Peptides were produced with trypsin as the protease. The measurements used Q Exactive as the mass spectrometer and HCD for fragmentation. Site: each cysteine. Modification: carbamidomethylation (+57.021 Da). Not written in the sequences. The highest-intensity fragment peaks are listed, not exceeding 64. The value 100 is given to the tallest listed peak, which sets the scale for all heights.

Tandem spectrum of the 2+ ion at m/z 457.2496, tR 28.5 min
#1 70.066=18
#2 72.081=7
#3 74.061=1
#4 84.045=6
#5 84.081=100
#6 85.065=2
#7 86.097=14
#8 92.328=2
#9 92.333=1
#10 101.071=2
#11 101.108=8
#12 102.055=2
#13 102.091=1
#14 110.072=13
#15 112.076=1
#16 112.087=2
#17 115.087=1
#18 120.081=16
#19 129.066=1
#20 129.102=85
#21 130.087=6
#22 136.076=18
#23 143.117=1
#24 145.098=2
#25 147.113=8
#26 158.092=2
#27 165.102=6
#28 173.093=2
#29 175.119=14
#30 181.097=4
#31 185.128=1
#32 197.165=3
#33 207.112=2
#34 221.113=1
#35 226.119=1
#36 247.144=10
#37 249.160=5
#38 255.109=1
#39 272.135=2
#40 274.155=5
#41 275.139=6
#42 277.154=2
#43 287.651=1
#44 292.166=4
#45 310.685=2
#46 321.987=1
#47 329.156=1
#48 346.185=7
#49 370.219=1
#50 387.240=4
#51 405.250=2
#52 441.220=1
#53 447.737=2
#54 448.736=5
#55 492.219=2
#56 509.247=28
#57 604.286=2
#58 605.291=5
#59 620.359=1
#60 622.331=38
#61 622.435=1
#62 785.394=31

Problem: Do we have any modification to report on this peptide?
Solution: None.

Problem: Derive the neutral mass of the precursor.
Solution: It comes to 912.485 Da, via (m/z − 1.00728) × 2.

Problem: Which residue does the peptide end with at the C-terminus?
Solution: Arginine (R).

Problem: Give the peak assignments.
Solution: {"84.081": "imm(K-NH3)", "86.097": "imm(L/I)", "101.108": "a1+", "112.087": "imm(R-NH3)", "136.076": "imm(Y)", "158.092": "y1-NH3+", "175.119": "y1+", "272.135": "y2-NH3+", "274.155": "b2-H2O+", "275.139": "b2-NH3+", "292.166": "b2+", "329.156": "y3-NH3+", "346.185": "y3+", "387.240": "b3-H2O+", "405.250": "b3+", "448.736": "p-NH3++", "492.219": "y4-NH3+", "509.247": "y4+", "622.331": "y5+", "785.394": "y6+"}

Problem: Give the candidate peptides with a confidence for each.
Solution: KYIYGNR
How sure: 0.99

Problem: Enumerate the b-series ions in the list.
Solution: b2 and b3.

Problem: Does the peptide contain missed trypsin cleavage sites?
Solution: After K1; 1 in total.

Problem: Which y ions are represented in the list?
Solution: y1, y3, y4, y5 and y6.

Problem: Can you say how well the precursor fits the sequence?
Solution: The m/z calculates to 457.2482, so the error is +3.2 ppm.